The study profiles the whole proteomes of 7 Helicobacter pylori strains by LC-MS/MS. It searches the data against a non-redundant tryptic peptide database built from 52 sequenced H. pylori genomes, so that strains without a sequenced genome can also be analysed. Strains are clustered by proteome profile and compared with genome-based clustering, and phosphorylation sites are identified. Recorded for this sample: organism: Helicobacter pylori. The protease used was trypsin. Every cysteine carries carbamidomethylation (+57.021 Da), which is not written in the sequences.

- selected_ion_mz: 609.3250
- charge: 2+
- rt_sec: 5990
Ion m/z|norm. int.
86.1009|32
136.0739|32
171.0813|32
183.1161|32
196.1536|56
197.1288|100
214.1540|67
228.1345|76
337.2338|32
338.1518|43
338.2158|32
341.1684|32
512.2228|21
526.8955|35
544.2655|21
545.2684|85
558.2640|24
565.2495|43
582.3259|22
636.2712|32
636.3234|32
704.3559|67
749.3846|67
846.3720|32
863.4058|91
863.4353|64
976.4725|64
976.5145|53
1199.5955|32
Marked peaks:
- a2, 214.1540
- y5, 565.2495
- y7, 749.3846
- y8, 863.4353
- y9, 976.5145
Best match: QLLNIASSSER
P(correct): 90%
Theoretical neutral mass: 1216.6412 Da
Bonds covered: 4 of 10